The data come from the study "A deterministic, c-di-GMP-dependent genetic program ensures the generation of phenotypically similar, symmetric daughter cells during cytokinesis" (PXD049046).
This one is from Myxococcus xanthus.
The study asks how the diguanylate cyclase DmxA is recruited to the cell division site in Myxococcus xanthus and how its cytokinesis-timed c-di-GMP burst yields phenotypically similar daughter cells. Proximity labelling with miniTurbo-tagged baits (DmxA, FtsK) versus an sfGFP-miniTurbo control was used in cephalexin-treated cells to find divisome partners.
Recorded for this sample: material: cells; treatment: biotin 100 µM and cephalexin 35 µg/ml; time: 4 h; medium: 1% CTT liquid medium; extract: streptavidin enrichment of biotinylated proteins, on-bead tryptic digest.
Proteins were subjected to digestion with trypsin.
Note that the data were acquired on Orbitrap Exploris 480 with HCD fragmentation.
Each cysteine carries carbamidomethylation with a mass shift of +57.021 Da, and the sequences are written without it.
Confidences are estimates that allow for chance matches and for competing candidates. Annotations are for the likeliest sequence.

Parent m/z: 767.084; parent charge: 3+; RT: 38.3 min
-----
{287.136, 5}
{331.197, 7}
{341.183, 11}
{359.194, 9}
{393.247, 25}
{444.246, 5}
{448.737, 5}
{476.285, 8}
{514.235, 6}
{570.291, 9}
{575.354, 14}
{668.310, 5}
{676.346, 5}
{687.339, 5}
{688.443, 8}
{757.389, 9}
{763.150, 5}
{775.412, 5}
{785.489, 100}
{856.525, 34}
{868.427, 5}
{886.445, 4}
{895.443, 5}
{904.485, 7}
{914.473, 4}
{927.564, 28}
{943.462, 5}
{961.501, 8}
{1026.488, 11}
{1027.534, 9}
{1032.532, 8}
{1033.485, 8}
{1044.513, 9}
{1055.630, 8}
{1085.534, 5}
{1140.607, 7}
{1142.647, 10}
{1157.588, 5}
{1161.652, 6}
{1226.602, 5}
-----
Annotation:
- 287.136: int(SQA)
- 331.197: a4
- 341.183: b4-H2O
- 359.194: b4
- 393.247: y7^2
- 476.285: y4
- 514.235: int(PMGLD)
- 575.354: y5
- 688.443: y6
- 757.389: b8
- 785.489: y7
- 856.525: y8
- 927.564: y9
- 943.462: b10
- 1026.488: b11-H2O
- 1044.513: b11
- 1055.630: y10
- 1142.647: y11
- 1157.588: b12
- 1226.602: b13-H2O
Best candidate: TGSLPMGLDATLSQAAPLVTSLR [99%]
Modified residues: none
Molecular formula: C99H171N27O33S
Calculated mass: 2298.2253 Da
Share of listed intensity explained: 72%
Bonds covered: 12 of 22
Protein: Methylmalonyl-CoA mutase, beta subunit (mutA, Q1DA38)
Protein's organism: Myxococcus xanthus
Measured neutral mass: 2298.230 Da
Residues the ladder does not order: T1-L4, P5-L8, D9-A10, T20-R23